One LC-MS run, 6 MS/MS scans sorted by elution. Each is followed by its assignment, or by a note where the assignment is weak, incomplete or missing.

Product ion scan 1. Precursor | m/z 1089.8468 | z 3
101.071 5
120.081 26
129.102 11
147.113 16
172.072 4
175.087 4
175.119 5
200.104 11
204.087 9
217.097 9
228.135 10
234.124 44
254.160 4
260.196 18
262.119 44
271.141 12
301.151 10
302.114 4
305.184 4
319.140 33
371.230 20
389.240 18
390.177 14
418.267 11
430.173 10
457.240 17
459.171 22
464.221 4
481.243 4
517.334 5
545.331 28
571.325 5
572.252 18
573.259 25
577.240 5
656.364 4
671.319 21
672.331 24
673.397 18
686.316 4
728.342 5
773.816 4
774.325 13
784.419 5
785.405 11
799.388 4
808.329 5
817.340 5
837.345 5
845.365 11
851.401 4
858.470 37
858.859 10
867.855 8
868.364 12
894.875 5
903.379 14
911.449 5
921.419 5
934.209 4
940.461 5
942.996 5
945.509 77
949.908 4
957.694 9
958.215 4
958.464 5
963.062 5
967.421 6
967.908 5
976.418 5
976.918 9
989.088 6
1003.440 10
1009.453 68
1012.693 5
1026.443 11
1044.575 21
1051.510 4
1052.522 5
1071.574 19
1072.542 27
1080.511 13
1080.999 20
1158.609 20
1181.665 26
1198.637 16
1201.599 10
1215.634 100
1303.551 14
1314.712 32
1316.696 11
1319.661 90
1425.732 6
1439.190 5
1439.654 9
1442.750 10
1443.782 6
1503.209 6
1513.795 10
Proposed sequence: NFGAGFGGGTHNGESSSSTAQVGNVSGQQGVELK picked at isotope +2
Assignment confidence: fairly high, 95%
Peak labels:
1215.634,y12
945.509,y9
234.124,a2
262.119,b2
858.470,y8
319.140,b3
1314.712,y13
545.331,y5
120.081,imm F
1044.575,y10
371.230,y3-H2O
1158.609,y11
673.397,y6
389.240,y3
260.196,y2
147.113,y1
1303.551,b14
390.177,b4
903.379,b20-H2O^2
774.325,b17-NH3^2
271.141,int(VGN)
868.364,b19-NH3^2
200.104,int(AQ)
129.102,y1-H2O
1442.750,y14
1003.440,b11
430.173,b5-NH3
301.151,int(TAQ)
1513.795,y15
228.135,int(QV)
976.918,b21^2 isotope
867.855,b19-H2O^2
1425.732,y14-NH3
967.421,b21-H2O^2
577.240,b6-NH3
784.419,y7-NH3
976.418,b21^2
101.071,imm Q
817.340,b18-H2O^2
967.908,b21-NH3^2
656.364,y6-NH3
302.114,b3-NH3
172.072,int(NG)
773.816,b17-H2O^2

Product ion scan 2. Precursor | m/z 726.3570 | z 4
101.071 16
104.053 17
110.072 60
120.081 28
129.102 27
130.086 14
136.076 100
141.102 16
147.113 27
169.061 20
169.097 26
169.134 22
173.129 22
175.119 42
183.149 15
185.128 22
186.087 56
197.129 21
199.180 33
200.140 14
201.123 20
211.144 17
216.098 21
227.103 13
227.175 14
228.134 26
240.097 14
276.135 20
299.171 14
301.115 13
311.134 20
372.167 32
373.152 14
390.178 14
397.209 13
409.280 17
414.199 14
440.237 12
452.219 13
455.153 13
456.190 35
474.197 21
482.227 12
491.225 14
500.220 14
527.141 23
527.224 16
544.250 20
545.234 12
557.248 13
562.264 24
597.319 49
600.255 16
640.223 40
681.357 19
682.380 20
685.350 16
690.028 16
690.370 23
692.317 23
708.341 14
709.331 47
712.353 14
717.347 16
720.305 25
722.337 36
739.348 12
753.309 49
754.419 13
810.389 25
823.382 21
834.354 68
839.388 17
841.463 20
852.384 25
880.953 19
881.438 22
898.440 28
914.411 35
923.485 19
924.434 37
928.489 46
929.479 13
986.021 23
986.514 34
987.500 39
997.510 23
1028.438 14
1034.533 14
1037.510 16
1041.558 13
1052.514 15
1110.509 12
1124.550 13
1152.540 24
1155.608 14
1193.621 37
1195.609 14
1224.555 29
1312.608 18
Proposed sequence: YAHAGGYNPPIVVIHGNQVSDLSDSYK picked at isotope +1
Assignment confidence: very low, 15%
Lower-ranked matches: YAHAGGYN(+0.98)PPIVVIHGNQVSDLSDSYK - very low, 15%; YAHAGGYNPPIVVIHGN(+0.98)QVSDLSDSYK - very low, 15%
Peak labels under the best match:
136.076,imm Y
834.354,b8
110.072,imm H
186.087,int(AGG)
928.489,y17-H2O^2
914.411,y8
986.514,y18^2 isotope
372.167,b3
147.113,y1
129.102,y1-H2O
720.305,b7
562.264,b11-H2O^2
986.021,y18^2
692.317,a7
880.953,b17^2
1312.608,y12
409.280,int(PIVV)
690.028,y19^3
101.071,imm Q
685.350,y26^4
130.086,y1-NH3
1195.609,b23^2
712.353,y6
500.220,b5
1034.533,y19^2
414.199,y7^2
557.248,b6
397.209,y3

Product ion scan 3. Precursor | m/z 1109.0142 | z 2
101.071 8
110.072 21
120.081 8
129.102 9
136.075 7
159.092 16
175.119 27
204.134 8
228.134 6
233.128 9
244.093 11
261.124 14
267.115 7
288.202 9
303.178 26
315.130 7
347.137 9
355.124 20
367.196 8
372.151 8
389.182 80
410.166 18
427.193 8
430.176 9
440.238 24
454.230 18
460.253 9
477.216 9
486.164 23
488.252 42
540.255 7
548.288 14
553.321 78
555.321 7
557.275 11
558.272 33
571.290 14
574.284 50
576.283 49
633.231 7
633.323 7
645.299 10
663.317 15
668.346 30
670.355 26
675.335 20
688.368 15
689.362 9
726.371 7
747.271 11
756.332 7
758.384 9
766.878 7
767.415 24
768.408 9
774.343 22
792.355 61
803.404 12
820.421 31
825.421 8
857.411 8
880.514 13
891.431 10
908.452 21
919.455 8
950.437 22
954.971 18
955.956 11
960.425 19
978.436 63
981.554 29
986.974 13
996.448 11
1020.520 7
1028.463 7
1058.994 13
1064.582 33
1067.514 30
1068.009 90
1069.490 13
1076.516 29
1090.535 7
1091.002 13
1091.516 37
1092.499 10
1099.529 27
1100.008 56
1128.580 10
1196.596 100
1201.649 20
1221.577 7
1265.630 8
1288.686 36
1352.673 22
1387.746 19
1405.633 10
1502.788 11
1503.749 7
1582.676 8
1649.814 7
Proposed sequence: QDAGMFDVSHM(+15.99)TIVDLHGAR picked at isotope +1
Assignment confidence: high, 99%
Peak labels:
553.321,y5
1100.008,parent-NH3^2
1064.582,y10-CH4SO
668.346,y6
981.554,y9
1076.516,parent-CH4SO^2
175.119,y1
303.178,y3
767.415,y7
440.238,y4
486.164,b5-NH3
1352.673,y12
110.072,imm H
355.124,b4-NH3
1201.649,y11-CH4SO
1387.746,y13-CH4SO
954.971,y18-CH4SO^2
986.974,y18^2
747.271,b7-H2O
244.093,b2
1128.580,y10
825.421,y15-CH4SO^2
101.071,a1
120.081,imm F
1265.630,y11
372.151,b4
857.411,y15^2
315.130,b3
726.371,y13^2
633.323,y11^2
633.231,b6-NH3

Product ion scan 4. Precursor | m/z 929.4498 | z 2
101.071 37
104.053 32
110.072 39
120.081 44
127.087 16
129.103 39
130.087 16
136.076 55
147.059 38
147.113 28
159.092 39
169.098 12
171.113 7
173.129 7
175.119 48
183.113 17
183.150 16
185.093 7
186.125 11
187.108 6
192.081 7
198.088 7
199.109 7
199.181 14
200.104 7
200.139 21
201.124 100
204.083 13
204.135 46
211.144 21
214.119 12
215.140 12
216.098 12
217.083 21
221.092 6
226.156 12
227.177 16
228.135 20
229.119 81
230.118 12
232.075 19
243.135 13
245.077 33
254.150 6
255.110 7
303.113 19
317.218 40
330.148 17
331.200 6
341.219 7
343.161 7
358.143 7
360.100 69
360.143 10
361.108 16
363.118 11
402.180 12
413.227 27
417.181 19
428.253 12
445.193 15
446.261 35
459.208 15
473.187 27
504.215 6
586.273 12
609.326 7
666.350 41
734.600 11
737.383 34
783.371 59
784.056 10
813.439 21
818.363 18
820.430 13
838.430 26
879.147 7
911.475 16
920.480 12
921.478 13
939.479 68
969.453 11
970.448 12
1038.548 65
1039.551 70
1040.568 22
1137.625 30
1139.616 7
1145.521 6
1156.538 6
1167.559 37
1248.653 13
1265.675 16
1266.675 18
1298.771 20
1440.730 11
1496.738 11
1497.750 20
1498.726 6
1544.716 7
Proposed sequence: DLMGC(+71.04)QVVTTAGYELGK picked at isotope +2
Assignment confidence: high, 98%
Peak labels:
201.124,a2
229.119,b2
1039.551,y10 isotope
939.479,y9
1038.548,y10
136.076,imm Y
204.135,y2
666.350,y6
317.218,y3
129.103,y1-H2O
101.071,imm Q
446.261,y4
737.383,y7
104.053,imm M
1137.625,y11
147.113,y1
838.430,y8
1497.750,y14 isotope
417.181,b4
1266.675,y12 isotope
818.363,b7
1265.675,y12
130.087,y1-NH3
921.478,y9-H2O
1248.653,y12-NH3
820.430,y8-H2O
402.180,int(C(+71.04)QV)
428.253,y4-H2O
186.125,y2-H2O
1496.738,y14
363.118,int(MGC(+71.04))
609.326,y5
187.108,y2-NH3

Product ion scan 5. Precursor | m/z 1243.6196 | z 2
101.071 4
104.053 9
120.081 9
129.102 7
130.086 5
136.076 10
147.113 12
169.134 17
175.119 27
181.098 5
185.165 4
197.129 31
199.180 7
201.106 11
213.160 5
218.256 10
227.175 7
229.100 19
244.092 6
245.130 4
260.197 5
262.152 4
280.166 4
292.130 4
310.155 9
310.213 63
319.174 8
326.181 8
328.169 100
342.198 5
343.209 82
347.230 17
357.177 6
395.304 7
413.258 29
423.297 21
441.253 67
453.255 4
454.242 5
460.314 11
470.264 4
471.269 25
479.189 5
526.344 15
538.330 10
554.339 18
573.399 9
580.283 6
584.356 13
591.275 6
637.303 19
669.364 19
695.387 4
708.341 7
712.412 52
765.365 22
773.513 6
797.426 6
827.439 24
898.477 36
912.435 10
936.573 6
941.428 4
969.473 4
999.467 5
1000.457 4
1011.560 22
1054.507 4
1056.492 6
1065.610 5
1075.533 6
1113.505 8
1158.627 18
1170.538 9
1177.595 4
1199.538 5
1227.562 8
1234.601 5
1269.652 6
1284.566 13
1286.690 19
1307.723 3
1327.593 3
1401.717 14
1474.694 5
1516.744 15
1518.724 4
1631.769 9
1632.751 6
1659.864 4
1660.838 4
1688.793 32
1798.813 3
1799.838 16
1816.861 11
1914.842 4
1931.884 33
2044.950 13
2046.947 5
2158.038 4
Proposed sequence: MPVLIDQGDDDQFLADQLQPAR picked at isotope +1
Assignment confidence: fairly high, 90%
Peak labels:
328.169,b3
343.209,y3
441.253,b4
310.213,int(PVL)
712.412,y6
898.477,y8
1931.884,y17
1688.793,y15
197.129,int(PV)
413.258,a4
175.119,y1
471.269,y4
827.439,y7
1011.560,y9
423.297,int(PVLI)
229.100,b2
1286.690,y11
669.364,b6
554.339,b5
1158.627,y10
169.134,int(PV-CO)
1799.838,y16-NH3
1516.744,y13
526.344,a5
1401.717,y12
2044.950,y18
584.356,y5
201.106,a2
1816.861,y16
120.081,imm F
310.155,b3-H2O
1631.769,y14
104.053,imm M
326.181,y3-NH3
227.175,int(LI)
199.180,int(LI-CO)
797.426,b7
1269.652,y11-NH3
357.177,int(IDQ)
244.092,int(DQ)
1199.538,b11
1234.601,parent-NH3^2
213.160,int(VL)
454.242,y4-NH3
1914.842,y17-NH3
453.255,y4-H2O
101.071,imm Q
695.387,y6-NH3
969.473,b9
1177.595,y21^2
185.165,int(VL-CO)
2158.038,y19
470.264,int(LIDQ)
1327.593,b12

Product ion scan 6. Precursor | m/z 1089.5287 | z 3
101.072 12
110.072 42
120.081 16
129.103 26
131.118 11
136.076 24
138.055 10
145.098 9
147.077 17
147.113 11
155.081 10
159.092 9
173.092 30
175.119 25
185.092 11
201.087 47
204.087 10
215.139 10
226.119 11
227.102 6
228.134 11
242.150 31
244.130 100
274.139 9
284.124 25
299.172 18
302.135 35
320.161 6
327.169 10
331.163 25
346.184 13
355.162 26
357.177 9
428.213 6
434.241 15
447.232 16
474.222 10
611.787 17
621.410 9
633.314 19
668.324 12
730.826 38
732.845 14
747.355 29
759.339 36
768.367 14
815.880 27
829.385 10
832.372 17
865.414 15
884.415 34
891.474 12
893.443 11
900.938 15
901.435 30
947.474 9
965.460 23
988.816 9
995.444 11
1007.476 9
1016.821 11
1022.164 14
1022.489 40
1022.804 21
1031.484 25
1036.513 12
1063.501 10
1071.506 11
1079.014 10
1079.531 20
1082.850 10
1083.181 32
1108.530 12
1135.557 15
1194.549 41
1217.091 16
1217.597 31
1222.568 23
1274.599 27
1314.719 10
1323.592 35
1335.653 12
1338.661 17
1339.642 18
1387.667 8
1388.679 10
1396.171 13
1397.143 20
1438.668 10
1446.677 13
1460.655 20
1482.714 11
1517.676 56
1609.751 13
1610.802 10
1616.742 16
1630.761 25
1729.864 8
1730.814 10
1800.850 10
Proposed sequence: AETATDKDYLNIEAVIGHEYFHNWTGNR picked at isotope +2
Assignment confidence: fairly high, 90%
Peak labels:
244.130,int(DK)
1517.676,y12
201.087,b2
110.072,imm H
1194.549,y9
1022.489,y26^3 isotope
730.826,y11^2
759.339,y12^2
1323.592,y10
302.135,b3
884.415,y7
1083.181,parent-NH3^3
1217.597,y20^2 isotope
173.092,a2
901.435,y15^2 isotope
747.355,y6
815.880,y13^2
1274.599,y21^2
355.162,b4-H2O
175.119,y1
1031.484,y8
284.124,b3-H2O
1630.761,y13
136.076,imm Y
965.460,y16^2
1222.568,b11
1460.655,y11
633.314,y5
832.372,b8
1338.661,y22^2
611.787,b11^2
1217.091,y20^2
120.081,imm F
447.232,y4
1135.557,y19^2
865.414,y14^2
900.938,y15^2
732.845,b13^2
768.367,b14^2
1022.164,y26^3
346.184,y3
1446.677,y24^2
1396.171,y23^2
668.324,b12^2
1335.653,b12
1108.530,b10
228.134,int(LN)
995.444,b9
1082.850,parent-H2O^3
1079.014,y18^2
1800.850,y15
474.222,b5
357.177,int(NIE)
274.139,a3
159.092,imm W
1729.864,b16-H2O
1387.667,y23-NH3^2
428.213,int(NIEA)

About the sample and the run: The protease used was trypsin. Instrument | Q Exactive.